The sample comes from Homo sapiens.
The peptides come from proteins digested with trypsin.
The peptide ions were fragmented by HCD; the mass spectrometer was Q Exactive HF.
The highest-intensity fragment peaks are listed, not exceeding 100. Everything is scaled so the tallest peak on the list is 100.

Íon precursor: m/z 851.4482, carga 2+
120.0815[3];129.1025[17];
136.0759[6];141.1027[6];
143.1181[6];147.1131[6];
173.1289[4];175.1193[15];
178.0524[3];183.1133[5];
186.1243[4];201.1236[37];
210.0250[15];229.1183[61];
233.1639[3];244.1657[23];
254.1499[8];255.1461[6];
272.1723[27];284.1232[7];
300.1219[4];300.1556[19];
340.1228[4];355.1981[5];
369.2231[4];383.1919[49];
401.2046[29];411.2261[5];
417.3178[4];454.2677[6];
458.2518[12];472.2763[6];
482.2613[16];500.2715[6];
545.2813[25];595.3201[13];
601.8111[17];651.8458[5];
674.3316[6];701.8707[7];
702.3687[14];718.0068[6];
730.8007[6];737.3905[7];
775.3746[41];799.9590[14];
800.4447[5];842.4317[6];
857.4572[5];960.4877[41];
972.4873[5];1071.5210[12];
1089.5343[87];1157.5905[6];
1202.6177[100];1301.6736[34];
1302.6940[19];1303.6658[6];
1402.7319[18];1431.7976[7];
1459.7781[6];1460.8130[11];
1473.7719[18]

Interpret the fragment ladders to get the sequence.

Precursor record: m/z 851.4482 | charge 2+ | neutral mass 1700.882 Da.

Reading the y ions from the C-terminus, with water plus a proton (19.018) as the start:
y1 175.1193: +156.1015 = R
y2 272.1723: +97.0530 = P
y3 458.2518: +186.0795 = W
y4 545.2813: +87.0295 = S
y5 674.3316: +129.0503 = E
y6 775.3746: +101.0430 = T
y7 960.4877: +185.1131 = K(+57.02)
y8 1089.5343: +129.0466 = E
y9 1202.6177: +113.0834 = L/I
y11 1402.7319: +200.1142 = possibly L/I + S, or T + V
y12 1473.7719: +71.0400 = A
How far from the last y ion to MH+? 228.12 = possibly D + L/I, or E + V

b ladder, starting at 1.007 for a proton, read from the N-terminus:
b2 229.1183: +228.1110 = possibly D + L/I, or E + V, or M + P
b3 300.1556: +71.0373 = A
b4 401.2046: +101.0490 = T
b5 500.2715: +99.0669 = V

These singly charged ions give only part of the sequence: [gap 228.1110]ATVLEK[Carbamidomethyl]TESWPR. Any L could be I.

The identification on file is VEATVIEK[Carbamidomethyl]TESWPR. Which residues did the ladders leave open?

228.1110 Da is VE, whose residues add up to 228.111.
Its calculated mass is 1700.873 Da, and the precursor gives 1700.882.

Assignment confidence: probable, 90%
Interpreted peaks: y1 (175.1193), y2 (272.1723), y3 (458.2518), y4 (545.2813), y5 (674.3316), y6 (775.3746), y7 (960.4877), y8 (1089.5343), y9 (1202.6177), y9^2+ (601.8111), y11 (1402.7319), y11^2+ (701.8707), y12 (1473.7719), y12^2+ (737.3905), b2 (229.1183), b3 (300.1556), b4 (401.2046), b5 (500.2715), y2-NH3 (255.1461), y8-H2O (1071.5210), b4-H2O (383.1919), b5-H2O (482.2613), a2 (201.1236), a5 (472.2763), prec-H2O^2+ (842.4317)